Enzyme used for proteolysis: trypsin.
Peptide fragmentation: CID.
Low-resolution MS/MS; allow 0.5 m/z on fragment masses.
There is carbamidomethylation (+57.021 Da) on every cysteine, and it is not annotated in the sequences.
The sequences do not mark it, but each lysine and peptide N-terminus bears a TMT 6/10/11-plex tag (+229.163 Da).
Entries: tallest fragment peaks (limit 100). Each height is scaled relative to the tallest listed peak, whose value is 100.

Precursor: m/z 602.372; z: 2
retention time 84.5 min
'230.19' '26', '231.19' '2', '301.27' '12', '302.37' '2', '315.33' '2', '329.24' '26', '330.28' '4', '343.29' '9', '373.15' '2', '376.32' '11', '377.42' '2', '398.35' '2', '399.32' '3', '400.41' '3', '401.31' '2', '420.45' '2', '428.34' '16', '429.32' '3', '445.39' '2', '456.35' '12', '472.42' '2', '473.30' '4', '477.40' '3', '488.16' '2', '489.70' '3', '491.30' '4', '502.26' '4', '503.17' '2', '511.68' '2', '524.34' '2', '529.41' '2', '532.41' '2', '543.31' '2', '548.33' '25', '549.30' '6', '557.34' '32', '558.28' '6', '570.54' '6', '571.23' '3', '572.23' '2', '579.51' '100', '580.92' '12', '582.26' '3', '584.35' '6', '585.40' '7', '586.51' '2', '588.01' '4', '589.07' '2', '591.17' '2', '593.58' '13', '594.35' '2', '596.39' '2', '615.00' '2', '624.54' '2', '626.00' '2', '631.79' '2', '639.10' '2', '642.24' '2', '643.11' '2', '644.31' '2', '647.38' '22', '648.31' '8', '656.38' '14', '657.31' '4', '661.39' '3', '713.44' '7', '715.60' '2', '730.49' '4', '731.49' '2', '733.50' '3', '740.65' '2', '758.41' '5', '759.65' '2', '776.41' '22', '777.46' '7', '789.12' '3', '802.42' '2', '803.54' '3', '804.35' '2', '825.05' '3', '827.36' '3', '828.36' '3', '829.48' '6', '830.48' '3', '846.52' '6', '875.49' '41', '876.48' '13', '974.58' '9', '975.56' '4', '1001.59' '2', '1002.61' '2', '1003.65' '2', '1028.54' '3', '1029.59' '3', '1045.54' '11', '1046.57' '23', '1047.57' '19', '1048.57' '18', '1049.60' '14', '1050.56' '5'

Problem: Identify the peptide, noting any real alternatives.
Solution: VVEVGS[Formyl]K, 0.90

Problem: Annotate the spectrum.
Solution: a1 (301.27), b1 (329.24), y1 (376.32), y1 M+1 (377.42), b2 (428.34), b2 M+1 (429.32), y2-H2O (473.30), y2 (491.30), y3 (548.33), y3 M+1 (549.30), b3 (557.34), b3 M+1 (558.28), prec-H2O²⁺ (593.58), y4 (647.38), y4 M+1 (648.31), b4 (656.38), b4 M+1 (657.31), b5 (713.44), y5-H2O (758.41), y5 (776.41), y5 M+1 (777.46), y6 (875.49), y6 M+1 (876.48)